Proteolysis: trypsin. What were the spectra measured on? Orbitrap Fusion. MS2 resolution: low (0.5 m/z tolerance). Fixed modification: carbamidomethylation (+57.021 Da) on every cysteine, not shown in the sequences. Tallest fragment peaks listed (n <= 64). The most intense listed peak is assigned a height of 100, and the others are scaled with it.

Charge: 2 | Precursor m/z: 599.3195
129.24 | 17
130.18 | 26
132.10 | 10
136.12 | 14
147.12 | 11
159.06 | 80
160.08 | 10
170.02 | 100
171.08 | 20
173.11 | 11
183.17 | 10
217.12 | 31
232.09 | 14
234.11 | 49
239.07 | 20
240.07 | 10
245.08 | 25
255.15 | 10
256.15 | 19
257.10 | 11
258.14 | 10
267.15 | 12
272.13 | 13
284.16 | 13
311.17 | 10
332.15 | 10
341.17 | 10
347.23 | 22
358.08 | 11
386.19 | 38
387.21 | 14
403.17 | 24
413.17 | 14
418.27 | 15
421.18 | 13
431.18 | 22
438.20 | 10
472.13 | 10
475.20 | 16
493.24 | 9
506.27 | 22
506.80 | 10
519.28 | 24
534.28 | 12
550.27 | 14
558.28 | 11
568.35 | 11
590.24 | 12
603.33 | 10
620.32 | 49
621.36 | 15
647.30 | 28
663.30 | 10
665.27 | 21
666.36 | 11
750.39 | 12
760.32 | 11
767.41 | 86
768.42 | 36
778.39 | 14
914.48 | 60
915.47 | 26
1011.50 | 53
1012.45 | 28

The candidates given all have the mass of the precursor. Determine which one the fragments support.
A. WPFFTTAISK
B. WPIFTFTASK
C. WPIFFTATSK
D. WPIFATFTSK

WPFFTTAISK, candidate A. Ion types: b and y; matched: 13 for A, 6 for B, 7 for C and 6 for D.

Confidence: 0.99
Interpreted peaks: 767.41 is y7 | 914.48 is y8 | 1011.50 is y9 | 620.32 is y6 | 234.11 is y2 | 768.42 is y7 M+1 | 217.12 is y2-NH3 | 1012.45 is y9 M+1 | 915.47 is y8 M+1 | 403.17 is a3 | 519.28 is y5 | 506.27 is y9++ | 431.18 is b3 | 347.23 is y3 | 256.15 is a2 | 418.27 is y4 | 621.36 is y6 M+1 | 413.17 is b3-H2O | 550.27 is a4 | 284.16 is b2 | 750.39 is y7-NH3 | 590.24 is precursor-H2O++ | 147.12 is y1 | 603.33 is y6-NH3